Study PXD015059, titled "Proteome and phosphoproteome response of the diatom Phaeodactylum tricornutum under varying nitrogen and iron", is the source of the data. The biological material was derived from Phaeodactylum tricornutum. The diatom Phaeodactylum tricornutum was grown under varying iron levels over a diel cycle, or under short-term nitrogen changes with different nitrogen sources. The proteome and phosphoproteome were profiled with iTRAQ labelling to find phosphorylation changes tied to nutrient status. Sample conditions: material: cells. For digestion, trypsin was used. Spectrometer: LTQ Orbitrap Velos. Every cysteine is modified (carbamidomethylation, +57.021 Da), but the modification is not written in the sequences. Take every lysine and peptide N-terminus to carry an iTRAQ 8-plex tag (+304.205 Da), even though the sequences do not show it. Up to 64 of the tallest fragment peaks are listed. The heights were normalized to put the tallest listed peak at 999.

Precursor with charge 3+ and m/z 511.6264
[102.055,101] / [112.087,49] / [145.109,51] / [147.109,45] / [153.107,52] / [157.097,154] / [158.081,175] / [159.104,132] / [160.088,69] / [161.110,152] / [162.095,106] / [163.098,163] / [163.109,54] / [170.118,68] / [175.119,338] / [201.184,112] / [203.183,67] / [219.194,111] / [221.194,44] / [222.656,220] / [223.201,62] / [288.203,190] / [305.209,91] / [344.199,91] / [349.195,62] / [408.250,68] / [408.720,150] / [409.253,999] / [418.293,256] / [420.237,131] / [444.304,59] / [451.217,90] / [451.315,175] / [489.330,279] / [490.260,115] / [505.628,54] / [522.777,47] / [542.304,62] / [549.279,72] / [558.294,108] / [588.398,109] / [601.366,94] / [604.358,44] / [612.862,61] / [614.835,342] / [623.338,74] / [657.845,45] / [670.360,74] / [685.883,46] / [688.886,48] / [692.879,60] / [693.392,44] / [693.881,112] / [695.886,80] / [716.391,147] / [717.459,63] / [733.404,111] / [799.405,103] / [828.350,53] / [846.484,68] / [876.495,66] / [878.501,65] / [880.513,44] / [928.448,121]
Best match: LAVEEQDRLR
Confidence: near certain
Molecular formula: C58[13C]7H113N20[15N]O21
Mass error: -3.3 ppm
Bond coverage: 8 of 9
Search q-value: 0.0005
From protein: H/ACA ribonucleoprotein complex non-core subunit NAF1 (PHATRDRAFT_bd1667, B7S430)
Protein positions: 152-161
Organism: Phaeodactylum tricornutum
Measured neutral mass: 1531.857 Da
Order not fixed by the main ion series: Q6-D7
Matched peaks: imm. E at 102.06 | imm. R-NH3 at 112.09 | y1 at 175.12 | y3++ at 222.66 | y2 at 288.20 | y5++ at 344.20 | y6++ at 408.72 | b1 at 418.29 | y3 at 444.30 | b2 at 489.33 | precursor-H2O+++ at 505.63 | y8++ at 522.78 | y4-NH3 at 542.30 | y9++ at 558.29 | b3 at 588.40 | b8-NH3++ at 614.84 | b8++ at 623.34 | y5-NH3 at 670.36 | y6-NH3 at 799.41 | b5 at 846.48 | y7-NH3 at 928.45